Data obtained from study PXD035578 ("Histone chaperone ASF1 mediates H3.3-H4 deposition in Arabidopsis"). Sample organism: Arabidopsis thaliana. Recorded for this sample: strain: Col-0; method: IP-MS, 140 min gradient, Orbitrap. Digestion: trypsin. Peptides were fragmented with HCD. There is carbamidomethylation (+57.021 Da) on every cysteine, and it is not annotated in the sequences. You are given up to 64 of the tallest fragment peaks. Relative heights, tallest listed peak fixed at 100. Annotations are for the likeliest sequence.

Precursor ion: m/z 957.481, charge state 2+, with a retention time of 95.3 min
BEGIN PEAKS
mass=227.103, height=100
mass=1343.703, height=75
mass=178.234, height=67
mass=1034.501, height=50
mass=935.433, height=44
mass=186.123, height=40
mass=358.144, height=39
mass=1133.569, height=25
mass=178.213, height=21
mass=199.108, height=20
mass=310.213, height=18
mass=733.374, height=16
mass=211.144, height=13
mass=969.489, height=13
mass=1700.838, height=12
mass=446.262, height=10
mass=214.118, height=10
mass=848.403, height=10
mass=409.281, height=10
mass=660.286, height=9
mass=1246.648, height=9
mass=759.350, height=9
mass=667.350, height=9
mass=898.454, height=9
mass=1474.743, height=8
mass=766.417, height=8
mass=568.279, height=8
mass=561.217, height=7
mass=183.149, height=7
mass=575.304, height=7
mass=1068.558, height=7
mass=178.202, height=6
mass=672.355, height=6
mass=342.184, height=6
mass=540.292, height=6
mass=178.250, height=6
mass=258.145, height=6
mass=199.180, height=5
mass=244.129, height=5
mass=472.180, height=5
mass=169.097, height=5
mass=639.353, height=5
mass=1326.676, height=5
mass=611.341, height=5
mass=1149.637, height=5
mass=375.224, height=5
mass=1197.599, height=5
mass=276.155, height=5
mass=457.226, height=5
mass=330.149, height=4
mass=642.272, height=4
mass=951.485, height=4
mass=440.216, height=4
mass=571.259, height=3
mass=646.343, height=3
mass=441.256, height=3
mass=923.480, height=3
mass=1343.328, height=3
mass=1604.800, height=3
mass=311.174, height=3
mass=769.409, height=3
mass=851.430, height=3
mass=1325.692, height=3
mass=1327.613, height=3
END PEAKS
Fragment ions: y2 +EK 276.155; y3 +V 375.224; y4 +A 446.262; y5 +E 575.304; y6 +A 646.343; y7 +S 733.374; y8 +D 848.403; y9 +S 935.433; y10 +V 1034.501; y11 +V 1133.569; y12 +L 1246.648; y13 +P 1343.703; y13^2+ 672.355; y14 +M 1474.743; y16 +PE 1700.838; b2 +NV 214.118; b3 +P 311.174; b4 +E 440.216; b5 +M 571.259; y2-H2O 258.145; y13-H2O 1325.692; y13-NH3 1326.676; a2 186.123; internal PL-CO 183.149; internal PE-CO 199.108; internal PL 211.144; internal PE 227.103; internal PLV 310.213; internal MPL 342.184; internal PEM 358.144; internal PLVV 409.281; internal MPLV 441.256; internal PEMPL 568.279; internal PLVVSD 611.341; internal PEMPLV 667.350
Best match: NVPEMPLVVSDSAEAVEK - confident, 99%
Share of listed intensity explained: 71%; Backbone bonds with an ion: 15 of 17; Measured neutral mass: 1912.947 Da